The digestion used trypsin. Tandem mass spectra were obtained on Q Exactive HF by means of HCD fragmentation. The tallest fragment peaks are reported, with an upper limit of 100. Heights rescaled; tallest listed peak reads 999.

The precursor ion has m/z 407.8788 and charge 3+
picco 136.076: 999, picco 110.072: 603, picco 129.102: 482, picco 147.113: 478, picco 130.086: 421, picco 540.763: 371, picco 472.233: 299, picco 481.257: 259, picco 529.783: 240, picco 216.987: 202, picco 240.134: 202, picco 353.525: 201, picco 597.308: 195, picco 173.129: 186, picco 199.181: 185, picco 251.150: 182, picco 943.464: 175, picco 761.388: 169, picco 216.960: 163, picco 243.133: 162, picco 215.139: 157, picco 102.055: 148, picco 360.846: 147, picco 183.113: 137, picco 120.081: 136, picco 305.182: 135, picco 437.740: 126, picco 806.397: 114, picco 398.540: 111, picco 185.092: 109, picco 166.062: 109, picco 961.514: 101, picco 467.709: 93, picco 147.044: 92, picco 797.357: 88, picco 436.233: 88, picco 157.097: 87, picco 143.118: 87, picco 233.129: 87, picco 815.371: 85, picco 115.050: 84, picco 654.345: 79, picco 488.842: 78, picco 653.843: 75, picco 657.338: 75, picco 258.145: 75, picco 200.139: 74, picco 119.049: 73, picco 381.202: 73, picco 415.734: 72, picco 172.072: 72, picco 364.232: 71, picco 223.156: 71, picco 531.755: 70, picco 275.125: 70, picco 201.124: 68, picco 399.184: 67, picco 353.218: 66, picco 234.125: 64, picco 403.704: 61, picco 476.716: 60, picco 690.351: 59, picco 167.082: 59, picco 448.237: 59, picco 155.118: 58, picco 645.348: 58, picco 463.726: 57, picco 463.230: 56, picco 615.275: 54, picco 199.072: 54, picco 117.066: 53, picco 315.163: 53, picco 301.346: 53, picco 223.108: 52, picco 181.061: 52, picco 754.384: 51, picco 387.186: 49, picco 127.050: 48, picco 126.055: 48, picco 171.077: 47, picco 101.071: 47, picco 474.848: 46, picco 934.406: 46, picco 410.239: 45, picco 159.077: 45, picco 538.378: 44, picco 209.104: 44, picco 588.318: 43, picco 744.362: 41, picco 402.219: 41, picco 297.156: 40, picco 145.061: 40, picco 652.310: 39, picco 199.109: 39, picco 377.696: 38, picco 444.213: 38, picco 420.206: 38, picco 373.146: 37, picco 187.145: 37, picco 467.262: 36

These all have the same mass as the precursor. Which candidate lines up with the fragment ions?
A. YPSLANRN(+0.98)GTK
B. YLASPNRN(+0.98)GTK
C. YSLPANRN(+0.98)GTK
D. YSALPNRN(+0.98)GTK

Candidate A: YPSLANRN(+0.98)GTK. Matched b and y ions per candidate: 10 for A, 5 for B, 7 for C and 5 for D.

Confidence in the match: very strong
Explained peaks: y1 +K 147.113; y3 +GT 305.182; y4 +N(+0.98) 420.206; y6 +NR 690.351; y7 +A 761.388; y7++ 381.202; y8++ +L 437.740; y9 +S 961.514; y9++ 481.257; y10++ +P 529.783; y10+++ 353.525; y1-H2O 129.102; y1-NH3 130.086; y7-NH3 744.362; a2 233.129; Imm-Y 136.076